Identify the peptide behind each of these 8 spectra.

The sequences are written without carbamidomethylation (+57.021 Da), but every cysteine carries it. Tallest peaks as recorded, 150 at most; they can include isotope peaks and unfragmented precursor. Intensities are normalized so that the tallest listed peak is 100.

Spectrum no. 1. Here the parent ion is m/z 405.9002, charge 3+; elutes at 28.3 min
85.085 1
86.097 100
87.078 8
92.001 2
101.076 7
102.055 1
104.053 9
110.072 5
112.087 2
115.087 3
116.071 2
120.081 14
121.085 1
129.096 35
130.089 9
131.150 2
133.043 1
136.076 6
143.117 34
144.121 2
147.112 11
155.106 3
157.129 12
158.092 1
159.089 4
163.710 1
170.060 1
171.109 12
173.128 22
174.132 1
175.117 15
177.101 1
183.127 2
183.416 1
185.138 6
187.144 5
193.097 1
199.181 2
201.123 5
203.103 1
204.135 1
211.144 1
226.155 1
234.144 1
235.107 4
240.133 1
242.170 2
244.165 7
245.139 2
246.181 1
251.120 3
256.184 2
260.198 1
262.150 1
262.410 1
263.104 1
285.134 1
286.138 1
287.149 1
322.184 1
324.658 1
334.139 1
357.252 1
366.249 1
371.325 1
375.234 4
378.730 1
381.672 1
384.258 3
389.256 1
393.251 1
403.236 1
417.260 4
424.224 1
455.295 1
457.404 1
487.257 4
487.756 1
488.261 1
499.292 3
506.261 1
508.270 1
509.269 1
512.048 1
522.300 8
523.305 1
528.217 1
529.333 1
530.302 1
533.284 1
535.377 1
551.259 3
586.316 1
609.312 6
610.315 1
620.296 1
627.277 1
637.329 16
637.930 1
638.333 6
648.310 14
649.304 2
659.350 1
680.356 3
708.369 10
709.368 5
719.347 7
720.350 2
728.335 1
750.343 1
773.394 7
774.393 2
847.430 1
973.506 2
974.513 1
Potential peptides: {"IAALKAPGFGDR": "90%"}
Error: +1.3 ppm; Bonds covered: 5 of 11; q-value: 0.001
Fragment matches: immonium L/I 86.10; immonium R-NH3 112.09; immonium F 120.08; immonium F isotope 121.09; y1-NH3 158.09; y1 175.12; y6 2+ 324.66; int AALK 384.26; y8 2+ 424.22; y5 551.26; y6 648.31; y7 719.35; y7 isotope 720.35; y8 847.43

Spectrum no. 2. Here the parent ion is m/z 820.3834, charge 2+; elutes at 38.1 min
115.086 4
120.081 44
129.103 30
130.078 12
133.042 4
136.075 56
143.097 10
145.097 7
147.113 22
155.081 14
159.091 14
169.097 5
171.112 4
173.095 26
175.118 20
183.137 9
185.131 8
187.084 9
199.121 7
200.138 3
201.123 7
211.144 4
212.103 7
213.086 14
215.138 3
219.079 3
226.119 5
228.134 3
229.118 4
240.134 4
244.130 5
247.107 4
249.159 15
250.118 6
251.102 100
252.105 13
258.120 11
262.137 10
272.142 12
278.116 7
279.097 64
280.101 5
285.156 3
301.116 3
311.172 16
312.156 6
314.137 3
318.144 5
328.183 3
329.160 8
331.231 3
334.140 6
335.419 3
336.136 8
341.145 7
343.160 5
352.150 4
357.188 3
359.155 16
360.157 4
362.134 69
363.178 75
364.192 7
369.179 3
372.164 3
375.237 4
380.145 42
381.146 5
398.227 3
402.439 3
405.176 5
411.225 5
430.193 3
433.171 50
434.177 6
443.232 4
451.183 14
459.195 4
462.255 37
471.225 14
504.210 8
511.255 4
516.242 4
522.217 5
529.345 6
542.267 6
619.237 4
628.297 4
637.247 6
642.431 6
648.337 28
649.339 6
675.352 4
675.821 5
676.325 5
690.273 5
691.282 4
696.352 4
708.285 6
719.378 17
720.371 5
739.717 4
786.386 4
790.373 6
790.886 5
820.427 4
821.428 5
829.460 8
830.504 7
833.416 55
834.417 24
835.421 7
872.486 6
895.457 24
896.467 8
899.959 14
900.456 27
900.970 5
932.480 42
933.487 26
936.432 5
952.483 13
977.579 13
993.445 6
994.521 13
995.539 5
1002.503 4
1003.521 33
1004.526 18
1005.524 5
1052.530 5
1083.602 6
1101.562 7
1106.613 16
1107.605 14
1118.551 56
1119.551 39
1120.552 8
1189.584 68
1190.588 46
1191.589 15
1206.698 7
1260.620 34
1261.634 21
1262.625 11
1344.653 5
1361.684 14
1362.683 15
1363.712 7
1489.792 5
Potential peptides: {"DYTAADAVNAWVSEK": "99%"}
Error: -0.2 ppm; Bonds covered: 11 of 14; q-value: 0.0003
Fragment matches: y1-H2O 129.10; immonium Y 136.08; y1 147.11; immonium W 159.09; int AV 171.11; int TAA-H2O 226.12; int TAA 244.13; a2 251.10; a2 isotope 252.11; b2 279.10; b2 isotope 280.10; int AVN 285.16; a3 352.15; int TAAD 359.16; int TAAD isotope 360.16; b3-H2O 362.13; int NAW 372.16; b3 380.15; b3 isotope 381.15; b4-H2O 433.17; b4-H2O isotope 434.18; b4 451.18; y4 462.26; b5-H2O 504.21; b5 522.22; b6-H2O 619.24; b6 637.25; y5 648.34; y5 isotope 649.34; b7-H2O 690.27; b7 708.29; y6 719.38; y7 833.42; y7 isotope 834.42; y7 2nd isotope 835.42; y8 932.48; y8 isotope 933.49; y9 1003.52; y9 isotope 1004.53; y9 2nd isotope 1005.52; y10 1118.55; y10 isotope 1119.55; y10 2nd isotope 1120.55; y11 1189.58; y11 isotope 1190.59; y11 2nd isotope 1191.59; y12 1260.62; y12 isotope 1261.63; y13-NH3 1344.65; y13 1361.68; y13 isotope 1362.68

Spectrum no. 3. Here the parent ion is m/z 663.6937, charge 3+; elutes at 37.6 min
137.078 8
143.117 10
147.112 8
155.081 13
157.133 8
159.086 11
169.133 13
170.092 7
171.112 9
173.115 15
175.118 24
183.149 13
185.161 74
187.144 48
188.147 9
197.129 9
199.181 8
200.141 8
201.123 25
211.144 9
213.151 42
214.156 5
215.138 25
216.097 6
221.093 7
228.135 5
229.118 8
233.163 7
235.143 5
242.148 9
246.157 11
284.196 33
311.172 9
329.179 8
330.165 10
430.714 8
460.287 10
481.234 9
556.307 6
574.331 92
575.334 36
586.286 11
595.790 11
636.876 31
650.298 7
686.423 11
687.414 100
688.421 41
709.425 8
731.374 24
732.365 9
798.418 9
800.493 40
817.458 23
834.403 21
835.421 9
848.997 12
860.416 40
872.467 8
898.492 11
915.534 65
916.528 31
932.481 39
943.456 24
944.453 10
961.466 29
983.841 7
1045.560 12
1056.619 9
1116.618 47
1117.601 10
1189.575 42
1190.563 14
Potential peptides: {"YGVKPDAETLDILNTIAR": "99%"}
Error: +0.7 ppm; Bonds covered: 11 of 17; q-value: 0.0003
Fragment matches: y1 175.12; int TL-CO 187.14; int TL-CO isotope 188.15; int TL-H2O 197.13; int LN-CO 200.14; int LD-CO 201.12; int TL 215.14; int NT 216.10; b2 221.09; int LN 228.14; int LD 229.12; y2 246.16; int TLD 330.17; b8 2+ 430.71; y4 460.29; b9 2+ 481.23; y5 574.33; y5 isotope 575.33; b11-H2O 2+ 586.29; y6 687.41; y6 isotope 688.42; b7 731.37; y7 800.49; b8 860.42; b16 2+ 872.47; y8-NH3 898.49; y8 915.53; b9-H2O 943.46; b9-H2O isotope 944.45; b9 961.47; b11 1189.58

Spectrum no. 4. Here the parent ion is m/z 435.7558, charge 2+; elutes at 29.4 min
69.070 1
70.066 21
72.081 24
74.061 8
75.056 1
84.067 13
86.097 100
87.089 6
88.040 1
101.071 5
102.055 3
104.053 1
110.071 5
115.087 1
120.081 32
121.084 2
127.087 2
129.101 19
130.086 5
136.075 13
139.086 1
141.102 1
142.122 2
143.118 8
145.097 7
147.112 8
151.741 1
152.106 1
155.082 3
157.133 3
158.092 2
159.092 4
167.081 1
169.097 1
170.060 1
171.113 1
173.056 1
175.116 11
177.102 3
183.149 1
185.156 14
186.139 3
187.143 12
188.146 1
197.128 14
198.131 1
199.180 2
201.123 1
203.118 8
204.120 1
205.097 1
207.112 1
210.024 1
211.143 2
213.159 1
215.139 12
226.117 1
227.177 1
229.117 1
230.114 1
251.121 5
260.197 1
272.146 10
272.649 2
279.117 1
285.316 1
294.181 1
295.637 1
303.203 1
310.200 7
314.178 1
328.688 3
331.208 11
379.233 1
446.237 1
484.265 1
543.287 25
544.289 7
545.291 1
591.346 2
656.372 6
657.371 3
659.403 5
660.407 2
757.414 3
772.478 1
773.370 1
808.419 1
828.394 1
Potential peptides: {"LTLPDGVR": "99%"}
Error: -0.0 ppm; Bonds covered: 6 of 7; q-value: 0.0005
Fragment matches: immonium P 70.07; immonium V 72.08; immonium T 74.06; immonium L/I 86.10; immonium D 88.04; y1-NH3 158.09; int DG 173.06; y1 175.12; int LP-CO 183.15; a2 187.14; a2 isotope 188.15; b2-H2O 197.13; b2-H2O isotope 198.13; int LP 211.14; b2 215.14; y5 2+ 272.15; y5 2+ isotope 272.65; y3-NH3 314.18; y6 2+ 328.69; y3 331.21; y4 446.24; y5 543.29; y5 isotope 544.29; y5 2nd isotope 545.29; y6 656.37; y6 isotope 657.37; y7 757.41

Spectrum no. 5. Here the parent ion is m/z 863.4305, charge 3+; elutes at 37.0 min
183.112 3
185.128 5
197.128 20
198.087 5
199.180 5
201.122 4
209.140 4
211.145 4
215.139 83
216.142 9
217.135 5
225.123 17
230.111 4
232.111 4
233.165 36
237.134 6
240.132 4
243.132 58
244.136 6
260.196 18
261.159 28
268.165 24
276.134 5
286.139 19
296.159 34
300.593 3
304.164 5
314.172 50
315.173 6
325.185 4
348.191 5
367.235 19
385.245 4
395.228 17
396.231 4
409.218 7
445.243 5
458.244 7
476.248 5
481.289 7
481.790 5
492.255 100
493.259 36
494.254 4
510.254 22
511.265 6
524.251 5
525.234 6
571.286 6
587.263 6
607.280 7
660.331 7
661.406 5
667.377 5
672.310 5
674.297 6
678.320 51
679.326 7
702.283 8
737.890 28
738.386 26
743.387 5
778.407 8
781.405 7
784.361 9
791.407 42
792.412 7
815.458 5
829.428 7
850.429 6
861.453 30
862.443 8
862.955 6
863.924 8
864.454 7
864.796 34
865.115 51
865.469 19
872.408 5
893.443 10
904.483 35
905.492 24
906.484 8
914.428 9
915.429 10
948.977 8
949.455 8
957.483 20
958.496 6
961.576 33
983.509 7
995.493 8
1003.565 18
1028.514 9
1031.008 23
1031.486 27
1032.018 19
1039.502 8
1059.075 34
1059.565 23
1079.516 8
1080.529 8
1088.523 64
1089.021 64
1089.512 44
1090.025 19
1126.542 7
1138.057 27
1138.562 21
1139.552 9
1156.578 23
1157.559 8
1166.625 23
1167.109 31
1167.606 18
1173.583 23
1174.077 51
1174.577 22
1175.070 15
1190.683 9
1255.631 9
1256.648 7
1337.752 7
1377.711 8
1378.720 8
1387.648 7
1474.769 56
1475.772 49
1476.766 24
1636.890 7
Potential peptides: {"ELAVDFQSSHPPNYVILADGPYR": "99%"}
Error: -0.4 ppm; Bonds covered: 15 of 22; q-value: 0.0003
Fragment matches: int LA 185.13; a2 215.14; a2 isotope 216.14; b2-H2O 225.12; b2 243.13; b2 isotope 244.14; int FQ 276.13; int AVD 286.14; b3-H2O 296.16; b3 314.17; b3 isotope 315.17; b4-H2O 395.23; b4-H2O isotope 396.23; y4 492.26; y4 isotope 493.26; b5-H2O 510.25; int PPNYV 571.29; y5 607.28; y6 678.32; y6 isotope 679.33; y13 2+ 737.89; y13 2+ isotope 738.39; b14-H2O 2+ 784.36; y7 791.41; y7 isotope 792.41; b8-H2O 872.41; y16 2+ 893.44; y8 904.48; y8 isotope 905.49; y17-NH3 2+ 948.98; y17 2+ 957.48; y9 1003.57; y18 2+ 1031.01; y19-H2O 2+ 1079.52; y19 2+ 1088.52; y19 2+ isotope 1089.02; y20 2+ 1138.06; y20 2+ isotope 1138.56; y10 1166.63; y21 2+ 1173.58; y21 2+ isotope 1174.08; y21 2+ 2nd isotope 1174.58; y21 2+ 3rd isotope 1175.07; y12 1377.71; y12 isotope 1378.72; y13 1474.77; y13 isotope 1475.77; y13 2nd isotope 1476.77

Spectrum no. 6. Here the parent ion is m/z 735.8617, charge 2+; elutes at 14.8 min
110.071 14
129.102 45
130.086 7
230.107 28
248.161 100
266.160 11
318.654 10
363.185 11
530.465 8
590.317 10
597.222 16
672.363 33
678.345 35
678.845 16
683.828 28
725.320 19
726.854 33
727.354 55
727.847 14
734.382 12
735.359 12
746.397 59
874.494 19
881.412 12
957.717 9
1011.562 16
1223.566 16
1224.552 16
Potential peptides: {"DNTEHKGVLNDTK": "99%"}
Error: -1.5 ppm; Bonds covered: 7 of 12; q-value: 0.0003
Fragment matches: immonium H 110.07; y1-H2O 129.10; y1-NH3 130.09; y2 248.16; int HK 266.16; y3 363.19; y5 590.32; b5 597.22; y6-NH3 672.36; y12 2+ 678.35; y12 2+ isotope 678.85; b6 725.32; p-H2O 2+ 726.85; p-NH3 2+ 727.35; y7 746.40; y8 874.49; b8 881.41; y9 1011.56; b11 1223.57

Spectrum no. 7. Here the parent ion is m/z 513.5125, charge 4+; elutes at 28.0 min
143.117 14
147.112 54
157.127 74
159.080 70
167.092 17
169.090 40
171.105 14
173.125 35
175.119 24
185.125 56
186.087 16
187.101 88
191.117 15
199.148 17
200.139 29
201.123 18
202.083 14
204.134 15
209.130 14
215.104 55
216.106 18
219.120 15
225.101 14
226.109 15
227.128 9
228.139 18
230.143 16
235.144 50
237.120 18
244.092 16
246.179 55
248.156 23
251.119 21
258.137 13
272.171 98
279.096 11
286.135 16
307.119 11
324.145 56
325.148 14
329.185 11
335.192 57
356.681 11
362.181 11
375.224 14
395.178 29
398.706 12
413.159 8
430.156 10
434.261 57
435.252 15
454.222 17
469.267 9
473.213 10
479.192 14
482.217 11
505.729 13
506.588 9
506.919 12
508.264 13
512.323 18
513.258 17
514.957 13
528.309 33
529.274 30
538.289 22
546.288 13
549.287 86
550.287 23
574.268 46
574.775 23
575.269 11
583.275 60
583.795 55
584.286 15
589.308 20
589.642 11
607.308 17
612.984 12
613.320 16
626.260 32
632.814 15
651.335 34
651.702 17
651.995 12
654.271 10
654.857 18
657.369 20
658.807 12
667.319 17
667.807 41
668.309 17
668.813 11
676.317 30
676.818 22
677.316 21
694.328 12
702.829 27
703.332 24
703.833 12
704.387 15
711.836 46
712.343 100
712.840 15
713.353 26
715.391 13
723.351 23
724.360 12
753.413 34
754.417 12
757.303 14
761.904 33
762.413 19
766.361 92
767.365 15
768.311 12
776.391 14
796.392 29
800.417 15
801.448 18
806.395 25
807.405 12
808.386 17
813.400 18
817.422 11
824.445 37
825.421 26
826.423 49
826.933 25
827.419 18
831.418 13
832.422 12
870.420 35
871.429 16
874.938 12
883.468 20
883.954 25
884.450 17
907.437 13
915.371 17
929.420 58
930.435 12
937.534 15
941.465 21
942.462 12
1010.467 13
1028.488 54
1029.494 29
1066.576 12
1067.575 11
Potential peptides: {"VDANEDVNKELASKYEVK": "99%"}
Error: -0.5 ppm; Bonds covered: 15 of 17; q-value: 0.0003
Fragment matches: y1 147.11; b2 215.10; b2 isotope 216.11; y2 246.18; b3 286.14; y3 375.22; y8 2+ 469.27; y13 3+ 508.26; y4 538.29; y15 3+ 589.31; y15 3+ isotope 589.64; y16 3+ 612.98; y16 3+ isotope 613.32; y17 3+ 651.34; y11 2+ 654.86; y12 2+ 704.39; y6 753.41; y6 isotope 754.42; y13 2+ 761.90; y13 2+ isotope 762.41; y14-H2O 2+ 817.42; y7 824.45; y14 2+ 826.42; y15-NH3 2+ 874.94; y15 2+ 883.47; y8 937.53; y9 1066.58; y9 isotope 1067.58
Likely interfering peptide: LAWHSAGTYDVSTK (3+, m/z 512.59): y3 335.19; y4 434.26; y5 549.29; b7 723.35; y7 813.40; y8 870.42; y10 1028.49

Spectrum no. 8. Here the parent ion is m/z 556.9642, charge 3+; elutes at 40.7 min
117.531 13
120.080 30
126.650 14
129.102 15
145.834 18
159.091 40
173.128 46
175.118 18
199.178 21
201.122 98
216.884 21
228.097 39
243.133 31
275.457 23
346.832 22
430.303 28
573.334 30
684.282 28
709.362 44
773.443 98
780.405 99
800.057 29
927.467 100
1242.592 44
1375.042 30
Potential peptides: {"ISLLEWFANEYKR": "99%"}
Error: +2.2 ppm; Bonds covered: 6 of 12; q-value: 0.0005
Fragment matches: immonium F 120.08; immonium W 159.09; a2 173.13; y1 175.12; b2 201.12; int LE 243.13; y5 709.36; y6 780.41; y7 927.47; y9 1242.59

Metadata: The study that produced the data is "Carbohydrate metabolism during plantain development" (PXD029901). This sample is of Musa AAB Group origin. Fruit pulp proteomes of two plantain banana cultivars were followed from bunch emergence to maturity to study starch and sugar synthesis and breakdown. Five plants per cultivar were sampled repeatedly, one fruit per plant, at successive weeks after bunch emergence (6 to 12 weeks analysed by proteomics), combined with metabolite quantification and flux modelling. Lyophilized fruit pulp; phenol extraction with ammonium acetate precipitation; 20 µg protein trypsin digested, C18 spin column cleanup; Ultimate 3000 UPLC with Q Exactive Orbitrap; label-free quantification in Progenesis with Mascot search. Experimental condition: material: fruit pulp; extract: phenol extraction, ammonium acetate precipitation, tryptic digest. Proteins were subjected to digestion with trypsin. MS/MS acquired on Q Exactive.